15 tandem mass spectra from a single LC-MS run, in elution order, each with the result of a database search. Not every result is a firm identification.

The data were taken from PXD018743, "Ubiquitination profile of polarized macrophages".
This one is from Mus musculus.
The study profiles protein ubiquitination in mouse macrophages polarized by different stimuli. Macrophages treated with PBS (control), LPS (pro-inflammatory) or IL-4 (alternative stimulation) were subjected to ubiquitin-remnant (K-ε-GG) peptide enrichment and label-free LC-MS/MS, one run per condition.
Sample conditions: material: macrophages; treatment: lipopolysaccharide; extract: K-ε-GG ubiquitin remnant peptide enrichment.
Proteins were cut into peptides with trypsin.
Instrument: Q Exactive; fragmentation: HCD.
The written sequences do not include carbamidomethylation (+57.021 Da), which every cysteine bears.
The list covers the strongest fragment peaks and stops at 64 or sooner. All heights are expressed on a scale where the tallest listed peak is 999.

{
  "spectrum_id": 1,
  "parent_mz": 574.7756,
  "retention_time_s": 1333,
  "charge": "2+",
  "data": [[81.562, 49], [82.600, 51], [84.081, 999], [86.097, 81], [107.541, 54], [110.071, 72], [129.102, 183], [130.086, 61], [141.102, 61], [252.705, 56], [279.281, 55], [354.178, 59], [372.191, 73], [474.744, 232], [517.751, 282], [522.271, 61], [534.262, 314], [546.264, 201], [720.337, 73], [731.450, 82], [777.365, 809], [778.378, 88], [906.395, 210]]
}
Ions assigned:
y6+	534.262
y7+ +W	720.337
y8+ +G	777.365
y9+ +E	906.395
b2+ +K(gg)E	372.191
b2-H2O+	354.178
Peptide matches:
1. K(gg)EGWGGGSTR (90%)
Formula: C47H73N17O17
Precursor error: -0.3 ppm
Intensity explained: 37%
Observed mass: 1147.537 Da

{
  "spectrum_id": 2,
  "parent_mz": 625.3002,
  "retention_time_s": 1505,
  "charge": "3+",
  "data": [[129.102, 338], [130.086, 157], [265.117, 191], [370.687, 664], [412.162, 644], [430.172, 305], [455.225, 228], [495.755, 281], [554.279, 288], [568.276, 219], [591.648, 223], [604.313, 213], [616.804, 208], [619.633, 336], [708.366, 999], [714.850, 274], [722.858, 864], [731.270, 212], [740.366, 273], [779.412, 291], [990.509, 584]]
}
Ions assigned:
y5+	708.366
y6+ +A	779.412
y8+ +PN	990.509
y8++	495.755
y12++	722.858
b3+ +EYH	430.172
y1-H2O+	129.102
y1-NH3+	130.086
b3-H2O+	412.162
a2+	265.117
p-NH3+++	619.633
PDKN internal	455.225
Peptide matches:
1. EYHPDKNPNAGDK(gg)FK (90%)
Formula: C82H120N24O27
Precursor error: +1.8 ppm
Intensity explained: 67%
Observed mass: 1872.879 Da

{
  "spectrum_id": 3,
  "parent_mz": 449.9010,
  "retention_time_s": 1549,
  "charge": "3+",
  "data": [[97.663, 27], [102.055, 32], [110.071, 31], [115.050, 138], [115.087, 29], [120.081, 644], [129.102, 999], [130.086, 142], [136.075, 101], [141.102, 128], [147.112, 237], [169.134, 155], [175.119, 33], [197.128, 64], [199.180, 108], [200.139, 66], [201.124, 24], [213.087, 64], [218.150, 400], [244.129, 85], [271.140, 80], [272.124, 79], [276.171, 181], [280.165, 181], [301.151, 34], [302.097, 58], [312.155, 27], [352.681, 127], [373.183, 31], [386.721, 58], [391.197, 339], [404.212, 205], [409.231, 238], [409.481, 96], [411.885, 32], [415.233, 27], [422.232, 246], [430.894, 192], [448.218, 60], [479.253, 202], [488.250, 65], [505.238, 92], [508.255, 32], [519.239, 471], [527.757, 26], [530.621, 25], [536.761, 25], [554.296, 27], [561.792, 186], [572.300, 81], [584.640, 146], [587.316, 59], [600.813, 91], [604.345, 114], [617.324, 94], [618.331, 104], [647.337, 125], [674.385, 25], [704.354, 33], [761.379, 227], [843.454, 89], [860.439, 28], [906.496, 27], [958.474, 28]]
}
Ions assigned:
y1+ +K	147.112
y2+ +A	218.150
y4+ +GE	404.212
y5+ +D	519.239
y6+ +K(gg)	761.379
y7+ +V	860.439
y8++ +P	479.253
y9++ +D	536.761
y10++ +K	600.813
b2+ +FK	276.171
b3+ +D	391.197
b4+ +P	488.250
b5+ +V	587.316
b6++ +K(gg)	415.233
y1-H2O+	129.102
y1-NH3+	130.086
y2-H2O+	200.139
y2-NH3+	201.124
y9-H2O++	527.757
b3-H2O+	373.183
PV-CO internal	169.134
PV internal	197.128
DP internal	213.087
KD internal	244.129
DGE internal	302.097
DPV internal	312.155
DPVK(gg) internal	554.296
Imm-E	102.055
Imm-F	120.081
Peptide matches:
1. FKDPVK(gg)DGEAK (99%)
Formula: C59H94N16O20
Precursor error: -1.4 ppm
Intensity explained: 61%
Observed mass: 1346.681 Da

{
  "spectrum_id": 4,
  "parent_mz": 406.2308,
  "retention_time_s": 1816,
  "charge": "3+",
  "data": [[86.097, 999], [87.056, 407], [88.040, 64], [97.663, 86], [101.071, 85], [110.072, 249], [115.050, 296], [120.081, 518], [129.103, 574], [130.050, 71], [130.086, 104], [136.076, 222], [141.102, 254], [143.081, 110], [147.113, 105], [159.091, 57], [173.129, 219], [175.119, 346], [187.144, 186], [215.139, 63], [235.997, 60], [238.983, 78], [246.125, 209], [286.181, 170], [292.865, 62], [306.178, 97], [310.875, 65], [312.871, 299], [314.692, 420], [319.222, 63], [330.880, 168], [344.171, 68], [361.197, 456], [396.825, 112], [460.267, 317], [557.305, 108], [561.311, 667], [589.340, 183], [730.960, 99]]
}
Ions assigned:
y1+ +R	175.119
y2+ +W	361.197
y3+ +V	460.267
y4+ +T	561.311
b4+	557.305
y2-NH3+	344.171
Imm-D	88.040
Imm-W	159.091
Peptide matches:
1. KAK(gg)DVTVWR (90%)
2. K(gg)AKDVTVWR (5%)
Localization is not certain.
Formula: C54H89N17O15
Precursor error: -1.5 ppm
Intensity explained: 24%
Observed mass: 1215.671 Da

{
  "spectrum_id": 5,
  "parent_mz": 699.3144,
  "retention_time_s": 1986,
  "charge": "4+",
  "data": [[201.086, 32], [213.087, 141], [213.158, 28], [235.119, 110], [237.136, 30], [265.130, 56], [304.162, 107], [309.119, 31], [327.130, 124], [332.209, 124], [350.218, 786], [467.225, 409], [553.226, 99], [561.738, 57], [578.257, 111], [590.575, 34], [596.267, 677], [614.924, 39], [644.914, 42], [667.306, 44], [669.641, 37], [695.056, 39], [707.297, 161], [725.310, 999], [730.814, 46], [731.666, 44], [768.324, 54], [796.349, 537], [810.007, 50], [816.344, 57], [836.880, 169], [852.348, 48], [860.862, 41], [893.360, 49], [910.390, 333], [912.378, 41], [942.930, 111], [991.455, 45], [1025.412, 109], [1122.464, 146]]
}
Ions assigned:
y2+ +ER	304.162
y3+ +Y	467.225
y4+ +E	596.267
y5+ +E	725.310
y6+ +A	796.349
y7+ +N	910.390
y8+ +D	1025.412
y9+ +P	1122.464
y9++	561.738
b2+ +LV	213.158
b3+ +H	350.218
b15++	942.930
y4-H2O+	578.257
y5-H2O+	707.297
y7-NH3+	893.360
y9-NH3++	553.226
b3-H2O+	332.209
p-NH3++++	695.056
AE internal	201.086
PD internal	213.087
HP internal	235.119
VH internal	237.136
PDN internal	327.130
Peptide matches:
1. LVHPTDKYSNK(gg)DCPDNAEEYER (45%)
2. LVHPTDK(gg)YSNKDCPDNAEEYER (40%)
Localization is not certain.
Observed mass: 2793.228 Da

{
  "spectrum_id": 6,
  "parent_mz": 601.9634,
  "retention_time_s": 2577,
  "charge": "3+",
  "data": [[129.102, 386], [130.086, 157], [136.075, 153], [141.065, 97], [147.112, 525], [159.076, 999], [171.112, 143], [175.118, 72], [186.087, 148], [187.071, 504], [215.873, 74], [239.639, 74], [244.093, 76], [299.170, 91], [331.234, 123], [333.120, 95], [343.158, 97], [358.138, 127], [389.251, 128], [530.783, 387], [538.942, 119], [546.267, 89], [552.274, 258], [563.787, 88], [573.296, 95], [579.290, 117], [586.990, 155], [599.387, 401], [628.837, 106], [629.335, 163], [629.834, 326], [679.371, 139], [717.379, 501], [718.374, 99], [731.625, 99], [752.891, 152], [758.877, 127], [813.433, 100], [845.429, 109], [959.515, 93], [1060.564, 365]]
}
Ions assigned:
y1+ +K	147.112
y3+ +AI	331.234
y7+	717.379
y8+ +K(gg)	959.515
y9+ +T	1060.564
y9++	530.783
y13++	758.877
b2+ +DA	187.071
y1-H2O+	129.102
y1-NH3+	130.086
a2+	159.076
DQ internal	244.093
DQV internal	343.158
NDQ internal	358.138
Peptide matches:
1. DATNDQVTK(gg)DAAEAIK (90%)
Formula: C73H122N22O31
Precursor error: +2.1 ppm
Intensity explained: 55%
Observed mass: 1802.868 Da

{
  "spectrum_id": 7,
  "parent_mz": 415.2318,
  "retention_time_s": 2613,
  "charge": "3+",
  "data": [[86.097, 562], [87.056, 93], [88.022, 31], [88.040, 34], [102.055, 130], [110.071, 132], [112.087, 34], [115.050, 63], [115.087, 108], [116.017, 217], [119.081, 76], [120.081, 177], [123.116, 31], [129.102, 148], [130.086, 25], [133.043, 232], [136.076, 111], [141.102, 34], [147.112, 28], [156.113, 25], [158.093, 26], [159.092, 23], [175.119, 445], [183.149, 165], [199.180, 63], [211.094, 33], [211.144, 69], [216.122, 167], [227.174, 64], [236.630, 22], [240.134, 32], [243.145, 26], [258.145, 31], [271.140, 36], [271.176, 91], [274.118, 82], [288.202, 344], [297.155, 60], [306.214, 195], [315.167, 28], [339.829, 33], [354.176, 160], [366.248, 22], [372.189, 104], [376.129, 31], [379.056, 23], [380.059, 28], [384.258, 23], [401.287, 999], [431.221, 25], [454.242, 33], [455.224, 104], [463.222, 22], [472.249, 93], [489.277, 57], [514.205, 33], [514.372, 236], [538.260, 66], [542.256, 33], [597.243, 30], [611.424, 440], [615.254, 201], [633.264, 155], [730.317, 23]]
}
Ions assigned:
y1+ +R	175.119
y2+ +L	288.202
y3+ +L	401.287
y4+ +L	514.372
y5+ +P	611.424
y5++	306.214
b2+ +EK(gg)	372.189
b4+ +TC	633.264
b5+ +P	730.317
y1-NH3+	158.093
y2-NH3+	271.176
y3-NH3+	384.258
b2-H2O+	354.176
b3-H2O+	455.224
b4-H2O+	615.254
a1+	102.055
PL-CO internal	183.149
LL-CO internal	199.180
PL internal	211.144
LL internal	227.174
Imm-L/I	86.097
Imm-R-NH3	112.087
Imm-C(cam)	133.043
Peptide matches:
1. EK(gg)TCPLLLR (99%)
Formula: C53H94N16O16S
Precursor error: -1.5 ppm
Intensity explained: 67%
Observed mass: 1242.674 Da

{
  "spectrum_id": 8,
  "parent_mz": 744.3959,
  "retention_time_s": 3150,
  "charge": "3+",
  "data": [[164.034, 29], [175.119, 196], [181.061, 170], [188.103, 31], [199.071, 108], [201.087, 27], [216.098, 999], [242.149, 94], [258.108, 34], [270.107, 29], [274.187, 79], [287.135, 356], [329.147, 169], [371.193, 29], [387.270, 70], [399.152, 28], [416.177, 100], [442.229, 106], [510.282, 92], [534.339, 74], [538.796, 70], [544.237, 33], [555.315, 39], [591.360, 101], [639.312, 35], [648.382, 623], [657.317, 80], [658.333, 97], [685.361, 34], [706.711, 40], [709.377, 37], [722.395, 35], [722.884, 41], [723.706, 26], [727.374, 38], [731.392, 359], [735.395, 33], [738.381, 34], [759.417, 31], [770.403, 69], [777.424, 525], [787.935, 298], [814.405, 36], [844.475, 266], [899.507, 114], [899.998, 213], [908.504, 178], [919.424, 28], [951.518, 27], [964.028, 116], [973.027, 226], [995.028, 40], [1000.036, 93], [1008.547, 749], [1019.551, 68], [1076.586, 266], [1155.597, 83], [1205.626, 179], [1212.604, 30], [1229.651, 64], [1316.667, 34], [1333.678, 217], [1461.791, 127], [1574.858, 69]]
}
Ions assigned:
y1+ +R	175.119
y2+ +V	274.187
y3+ +I	387.270
y4+ +F	534.339
y5+ +G	591.360
y6+ +G	648.382
y7+ +E	777.424
y8++ +K(gg)	510.282
y9+ +G	1076.586
y9++	538.796
y10+ +E	1205.626
y11+ +Q	1333.678
y12+ +K	1461.791
y12++	731.392
y13+ +L	1574.858
y13++	787.935
y14++ +L	844.475
y15++ +Q	908.504
y16++ +E	973.027
y17++ +A	1008.547
b2+ +SQ	216.098
b3+ +A	287.135
b4+ +E	416.177
b5+ +Q	544.237
b6+ +L	657.317
b7+ +L	770.403
b10+ +KQE	1155.597
y7-H2O+	759.417
y11-NH3+	1316.667
y12-NH3++	722.884
y15-H2O++	899.507
y15-NH3++	899.998
y16-H2O++	964.028
y17-NH3++	1000.036
b2-NH3+	199.071
b3-NH3+	270.107
b4-NH3+	399.152
b6-H2O+	639.312
a2+	188.103
AE internal	201.087
QL internal	242.149
EQ internal	258.108
QAE internal	329.147
EQL internal	371.193
AEQL internal	442.229
Peptide matches:
1. SQAEQLLKQEGK(gg)EGGFIVR (99%)
Formula: C96H159N29O32
Precursor error: -2.1 ppm
Intensity explained: 90%
Observed mass: 2230.166 Da

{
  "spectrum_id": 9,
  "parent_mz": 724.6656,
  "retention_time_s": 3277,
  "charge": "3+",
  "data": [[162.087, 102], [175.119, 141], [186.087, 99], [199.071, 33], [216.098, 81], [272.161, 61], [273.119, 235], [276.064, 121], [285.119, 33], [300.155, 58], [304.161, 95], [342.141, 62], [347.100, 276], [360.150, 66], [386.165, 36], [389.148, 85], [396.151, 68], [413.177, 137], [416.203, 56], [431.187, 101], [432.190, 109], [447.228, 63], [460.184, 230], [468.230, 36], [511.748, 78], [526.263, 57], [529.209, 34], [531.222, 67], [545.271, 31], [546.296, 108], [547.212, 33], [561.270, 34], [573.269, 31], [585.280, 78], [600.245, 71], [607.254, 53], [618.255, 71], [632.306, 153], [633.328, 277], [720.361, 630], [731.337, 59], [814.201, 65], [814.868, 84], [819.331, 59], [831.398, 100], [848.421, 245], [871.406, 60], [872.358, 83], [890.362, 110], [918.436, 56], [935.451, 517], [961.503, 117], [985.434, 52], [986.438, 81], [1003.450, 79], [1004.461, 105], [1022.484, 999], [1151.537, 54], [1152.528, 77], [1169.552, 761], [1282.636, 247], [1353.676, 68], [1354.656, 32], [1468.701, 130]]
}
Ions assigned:
y1+ +R	175.119
y2+ +E	304.161
y3+ +K(gg)	546.296
y4+ +S	633.328
y5+ +S	720.361
y6+ +Q	848.421
y7+ +S	935.451
y7++	468.230
y8+ +S	1022.484
y8++	511.748
y9+ +F	1169.552
y9++	585.280
y10+ +L	1282.636
y11+ +A	1353.676
y12+ +D	1468.701
y13++ +C	814.868
y14++ +L	871.406
b3+ +SGQ	273.119
b4+ +S	360.150
b5+ +A	431.187
b8+ +LCD	819.331
b9+ +A	890.362
b10+ +L	1003.450
y6-NH3+	831.398
y6-NH3++	416.203
y9-H2O+	1151.537
y9-NH3+	1152.528
b4-H2O+	342.141
b5-H2O+	413.177
b6-H2O+	526.263
b9-H2O+	872.358
b10-H2O+	985.434
GQ internal	186.087
QS internal	216.098
SAL internal	272.161
CD internal	276.064
DAL internal	300.155
CDA internal	347.100
LCD internal	389.148
SALC internal	432.190
ALCD internal	460.184
Peptide matches:
1. SGQSALCDALFSSQSSK(gg)ER (90%)
Formula: C87H142N28O35S
Precursor error: -7.5 ppm
Intensity explained: 83%
Observed mass: 2170.975 Da

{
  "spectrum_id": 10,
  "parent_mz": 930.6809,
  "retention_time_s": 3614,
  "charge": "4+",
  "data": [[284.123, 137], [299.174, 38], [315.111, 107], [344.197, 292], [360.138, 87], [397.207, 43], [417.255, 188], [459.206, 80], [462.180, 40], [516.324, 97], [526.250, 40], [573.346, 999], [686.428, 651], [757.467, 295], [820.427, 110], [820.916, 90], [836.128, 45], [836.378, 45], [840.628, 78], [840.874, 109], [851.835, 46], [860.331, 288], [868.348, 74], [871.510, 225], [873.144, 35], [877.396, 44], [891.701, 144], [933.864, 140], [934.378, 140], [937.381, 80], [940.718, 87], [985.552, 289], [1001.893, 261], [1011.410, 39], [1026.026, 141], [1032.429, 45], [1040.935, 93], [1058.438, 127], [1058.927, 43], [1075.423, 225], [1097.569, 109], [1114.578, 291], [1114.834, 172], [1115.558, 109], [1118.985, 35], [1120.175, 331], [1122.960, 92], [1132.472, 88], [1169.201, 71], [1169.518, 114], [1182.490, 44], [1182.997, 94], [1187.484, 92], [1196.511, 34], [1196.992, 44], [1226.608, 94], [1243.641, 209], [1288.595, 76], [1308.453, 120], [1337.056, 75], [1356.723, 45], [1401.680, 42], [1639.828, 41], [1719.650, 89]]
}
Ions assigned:
y2+ +K(gg)R	417.255
y3+ +V	516.324
y4+ +G	573.346
y5+ +I	686.428
y6+ +A	757.467
y7+ +N	871.510
y8+ +N	985.552
y10+ +EE	1243.641
y11+ +L	1356.723
y14+ +PGE	1639.828
y14++	820.427
y18++	1026.026
y29+++	1120.175
y30+++ +F	1169.201
b18++	1040.935
b21++ +PGE	1182.490
y9-NH3+	1097.569
y10-NH3+	1226.608
b3-H2O+	344.197
b18-NH3++	1032.429
PGE internal	284.123
PGC internal	315.111
PGEL internal	397.207
FPGC internal	462.180
PGELE internal	526.250
b21++ 13C	1182.997
Peptide matches:
1. ITFPGCFTNSCCSHPLSNPGELEENNAIGVK(gg)R (90%)
Formula: C156H243N47O53S3
Precursor error: +0.5 ppm
Intensity explained: 56%
Observed mass: 3718.694 Da

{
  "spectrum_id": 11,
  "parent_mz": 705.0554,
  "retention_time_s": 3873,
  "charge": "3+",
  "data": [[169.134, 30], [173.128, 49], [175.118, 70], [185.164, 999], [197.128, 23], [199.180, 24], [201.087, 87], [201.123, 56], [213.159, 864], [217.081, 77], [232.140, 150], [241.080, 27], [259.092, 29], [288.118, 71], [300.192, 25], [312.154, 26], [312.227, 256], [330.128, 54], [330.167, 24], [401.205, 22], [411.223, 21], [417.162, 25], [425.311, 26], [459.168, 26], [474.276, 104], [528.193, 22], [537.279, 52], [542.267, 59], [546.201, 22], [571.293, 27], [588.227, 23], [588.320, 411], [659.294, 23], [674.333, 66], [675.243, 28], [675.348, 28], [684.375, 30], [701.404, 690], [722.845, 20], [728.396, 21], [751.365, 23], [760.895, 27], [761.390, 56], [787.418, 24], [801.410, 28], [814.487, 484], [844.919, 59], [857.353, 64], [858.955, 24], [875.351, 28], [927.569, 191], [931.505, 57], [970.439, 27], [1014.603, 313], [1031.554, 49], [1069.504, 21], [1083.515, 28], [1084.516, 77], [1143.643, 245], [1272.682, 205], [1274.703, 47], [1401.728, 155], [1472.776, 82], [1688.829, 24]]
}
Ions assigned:
y1+ +R	175.118
y2+ +G	232.140
y3+ +K(gg)	474.276
y4+ +N	588.320
y5+ +L	701.404
y6+ +I	814.487
y7+ +L	927.569
y8+ +S	1014.603
y9+ +E	1143.643
y10+ +E	1272.682
y11+ +E	1401.728
y12+ +A	1472.776
y13++ +E	801.410
y14+ +S	1688.829
y14++	844.919
b2+ +VI	213.159
b3+ +V	312.227
b4+ +L	425.311
y4-NH3+	571.293
y5-NH3+	684.375
a2+	185.164
LS-CO internal	173.128
EA internal	201.087
LS internal	201.123
SE internal	217.081
EE-H2O internal	241.080
EE internal	259.092
SEA internal	288.118
VLS internal	300.192
LSE-H2O internal	312.154
EAE internal	330.128
LSE internal	330.167
LSEA internal	401.205
SEAE internal	417.162
EAEE internal	459.168
Peptide matches:
1. VIVLSEAEEESLILNK(gg)GR (99%)
Formula: C91H157N25O32
Precursor error: +0.8 ppm
Intensity explained: 86%
Observed mass: 2112.144 Da

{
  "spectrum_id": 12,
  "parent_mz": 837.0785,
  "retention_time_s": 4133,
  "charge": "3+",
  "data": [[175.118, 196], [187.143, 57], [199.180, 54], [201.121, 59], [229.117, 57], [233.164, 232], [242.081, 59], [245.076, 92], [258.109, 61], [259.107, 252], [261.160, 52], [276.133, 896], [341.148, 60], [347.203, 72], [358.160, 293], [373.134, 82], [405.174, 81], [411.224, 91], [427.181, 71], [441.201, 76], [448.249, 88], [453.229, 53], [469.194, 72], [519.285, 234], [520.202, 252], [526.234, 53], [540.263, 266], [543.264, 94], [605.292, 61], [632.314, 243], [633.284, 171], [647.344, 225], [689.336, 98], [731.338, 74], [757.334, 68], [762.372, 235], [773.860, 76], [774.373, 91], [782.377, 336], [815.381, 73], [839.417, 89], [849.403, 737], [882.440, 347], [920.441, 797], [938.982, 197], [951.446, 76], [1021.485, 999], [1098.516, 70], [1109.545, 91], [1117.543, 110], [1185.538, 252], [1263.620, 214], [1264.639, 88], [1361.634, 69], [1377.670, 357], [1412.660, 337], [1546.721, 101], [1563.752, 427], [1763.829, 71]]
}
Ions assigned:
y1+ +R	175.118
y3+ +TA	347.203
y4+ +T	448.249
y5+ +A	519.285
y6+ +Q	647.344
y7+ +D	762.372
y8+ +S	849.403
y9+ +A	920.441
y10+ +T	1021.485
y11+ +K(gg)	1263.620
y11++	632.314
y12+ +N	1377.670
y12++	689.336
y13+ +W	1563.752
y13++	782.377
y15++ +SI	882.440
y16++ +I	938.982
y19++ +EDI	1117.543
b2+ +FQ	276.133
b3+ +E	405.174
b4+ +D	520.202
b5+ +I	633.284
y13-NH3+	1546.721
y13-NH3++	773.860
b2-NH3+	259.107
a5+	605.292
IS internal	201.121
DI internal	229.117
ED internal	245.076
QE internal	258.109
EDI internal	358.160
QED internal	373.134
WNK(gg) internal	543.264
Peptide matches:
1. FQEDIISIWNK(gg)TASDQATTAR (99%)
Formula: C108H169N31O38
Precursor error: -4.3 ppm
Intensity explained: 76%
Observed mass: 2508.214 Da

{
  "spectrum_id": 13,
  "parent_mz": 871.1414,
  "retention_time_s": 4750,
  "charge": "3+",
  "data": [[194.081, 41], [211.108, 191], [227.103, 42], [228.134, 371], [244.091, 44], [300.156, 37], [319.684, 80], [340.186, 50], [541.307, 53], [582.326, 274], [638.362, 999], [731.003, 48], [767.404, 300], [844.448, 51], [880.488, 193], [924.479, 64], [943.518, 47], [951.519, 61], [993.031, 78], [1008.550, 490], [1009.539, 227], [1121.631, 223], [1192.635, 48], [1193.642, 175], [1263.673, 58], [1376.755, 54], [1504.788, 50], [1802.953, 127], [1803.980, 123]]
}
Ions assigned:
y5+	541.307
y6+ +P	638.362
y6++	319.684
y7+ +E	767.404
y8+ +L	880.488
y9+ +A	951.519
y10+ +G	1008.550
y11+ +L	1121.631
y17+	1802.953
y21++	1192.635
b2+ +VQ	228.134
y16-H2O++	844.448
b2-NH3+	211.108
PE internal	227.103
EN internal	244.091
PEL internal	340.186
PELK(gg) internal	582.326
Peptide matches:
1. VQPELK(gg)PLENEVLGALEPPTAPR (90%)
Formula: C116H191N31O37
Precursor error: +0.3 ppm
Intensity explained: 78%
Observed mass: 2610.402 Da

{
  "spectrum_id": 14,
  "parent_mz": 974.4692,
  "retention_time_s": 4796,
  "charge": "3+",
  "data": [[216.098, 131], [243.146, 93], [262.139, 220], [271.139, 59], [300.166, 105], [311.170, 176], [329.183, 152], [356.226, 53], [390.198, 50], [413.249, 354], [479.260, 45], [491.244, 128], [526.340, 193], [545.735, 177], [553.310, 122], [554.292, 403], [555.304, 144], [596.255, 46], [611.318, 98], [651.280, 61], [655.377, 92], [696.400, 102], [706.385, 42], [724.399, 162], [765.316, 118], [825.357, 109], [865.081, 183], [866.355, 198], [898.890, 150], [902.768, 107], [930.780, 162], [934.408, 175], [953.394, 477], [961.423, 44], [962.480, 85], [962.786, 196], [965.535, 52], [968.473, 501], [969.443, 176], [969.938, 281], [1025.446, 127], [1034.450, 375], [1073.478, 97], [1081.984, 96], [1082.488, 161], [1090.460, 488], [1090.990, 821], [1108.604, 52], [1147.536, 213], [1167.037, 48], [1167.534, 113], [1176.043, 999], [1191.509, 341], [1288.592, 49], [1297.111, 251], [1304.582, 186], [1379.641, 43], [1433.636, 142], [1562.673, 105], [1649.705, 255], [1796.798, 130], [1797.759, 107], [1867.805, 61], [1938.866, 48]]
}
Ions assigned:
y2+ +DK	262.139
y3+ +Q	390.198
y4+ +T	491.244
y5+ +C	651.280
y6+ +N	765.316
y7+ +T	866.355
y8+ +S	953.394
y9+ +H	1090.460
y9++	545.735
y10+ +T	1191.509
y10++	596.255
y11+ +L	1304.582
y12+ +E	1433.636
y13+ +E	1562.673
y14+ +S	1649.705
y14++	825.357
y15+ +F	1796.798
y15++	898.890
y16+ +A	1867.805
y16++	934.408
y17+ +A	1938.866
y17++	969.938
y18++ +E	1034.450
y19++ +L	1090.990
y20++ +I	1147.536
y21++ +G	1176.043
y22++ +K(gg)	1297.111
y22+++	865.081
y23+++ +I	902.768
b2+ +QS	216.098
b3+ +I	329.183
y17-NH3++	961.423
y18-H2O++	1025.446
y19-H2O++	1081.984
y19-NH3++	1082.488
y21-H2O++	1167.037
y21-NH3++	1167.534
y22-NH3++	1288.592
b3-H2O+	311.170
b4-H2O+	553.310
b4-NH3+	554.292
b5-NH3+	611.318
b6-NH3+	724.399
b8-H2O+	965.535
b10-NH3+	1108.604
b24-NH3++	1379.641
p-H2O+++	968.473
K(gg)G internal	300.166
IK(gg) internal	356.226
IK(gg)G internal	413.249
Peptide matches:
1. QSIK(gg)GILEAAFSEELTHSTNCTQDK (99%)
Formula: C122H197N35O46S
Precursor error: -0.5 ppm
Intensity explained: 86%
Observed mass: 2920.386 Da

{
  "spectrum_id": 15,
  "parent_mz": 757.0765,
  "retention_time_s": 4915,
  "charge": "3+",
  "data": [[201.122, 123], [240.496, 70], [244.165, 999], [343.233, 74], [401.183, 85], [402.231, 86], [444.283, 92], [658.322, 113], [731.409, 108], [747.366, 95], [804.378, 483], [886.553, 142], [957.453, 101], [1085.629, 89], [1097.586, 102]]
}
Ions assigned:
y2+ +PK	244.165
y3+ +V	343.233
y4+ +T	444.283
y7+ +SK(gg)I	886.553
y9+ +QA	1085.629
b5+	658.322
b8+ +VEA	957.453
a2+	201.122
DWV internal	401.183
Peptide matches:
1. DLKDWVEALNQASK(gg)ITVPK (65%)
2. DLK(gg)DWVEALNQASKITVPK (25%)
Localization is not certain.
Observed mass: 2268.208 Da